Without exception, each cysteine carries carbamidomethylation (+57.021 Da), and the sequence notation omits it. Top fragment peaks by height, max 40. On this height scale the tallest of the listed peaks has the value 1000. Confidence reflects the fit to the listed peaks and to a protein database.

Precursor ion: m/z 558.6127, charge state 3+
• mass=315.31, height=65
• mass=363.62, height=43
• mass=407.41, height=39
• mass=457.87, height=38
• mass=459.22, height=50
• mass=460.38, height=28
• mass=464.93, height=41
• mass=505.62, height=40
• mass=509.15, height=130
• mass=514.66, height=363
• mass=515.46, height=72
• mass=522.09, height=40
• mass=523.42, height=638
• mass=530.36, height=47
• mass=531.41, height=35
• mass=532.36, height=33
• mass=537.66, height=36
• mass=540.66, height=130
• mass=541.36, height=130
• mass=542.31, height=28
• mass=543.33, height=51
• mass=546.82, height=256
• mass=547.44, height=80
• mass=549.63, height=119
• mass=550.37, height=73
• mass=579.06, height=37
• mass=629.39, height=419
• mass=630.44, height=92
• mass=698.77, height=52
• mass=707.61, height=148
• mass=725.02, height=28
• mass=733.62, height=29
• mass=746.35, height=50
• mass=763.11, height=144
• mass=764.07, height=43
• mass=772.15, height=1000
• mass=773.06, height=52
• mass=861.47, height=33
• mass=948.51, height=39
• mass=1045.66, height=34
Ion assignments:
746.35 → y6
861.47 → y7 +D
948.51 → y8 +S
1045.66 → y9 +P
523.42 → y9^2
733.62 → y13^2
459.22 → b4
629.39 → b6 +VA
315.31 → b6^2
363.62 → b7^2 +P
407.41 → b8^2 +S
464.93 → b9^2 +D
579.06 → b11^2 +NN
707.61 → b13^2 +KE
772.15 → b14^2 +E
549.63 → y10-H2O^2
541.36 → b5-NH3
763.11 → b14-H2O^2
509.15 → b14-H2O^3
542.31 → b5-NH3 iso1
630.44 → b6 iso1
Peptide call: AHHIVAPSDNNKEEL
Reliability: very strong, 99%
Other possibilities: -
PTMs: none; Calculated monoisotopic mass: 1672.8169 Da; Backbone bonds with an ion: 9 of 14; From protein: Thymidine kinase (tdk, P65230); Location: 185-199; Neutral mass: 1672.816 Da

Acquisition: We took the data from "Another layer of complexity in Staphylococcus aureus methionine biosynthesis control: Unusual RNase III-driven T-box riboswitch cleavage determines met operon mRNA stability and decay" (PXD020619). Taxonomy: Staphylococcus aureus subsp. aureus str. Newman. Digested with trypsin. Ion dissociation was performed by CID. Expect fragment mass errors of up to 0.5 m/z.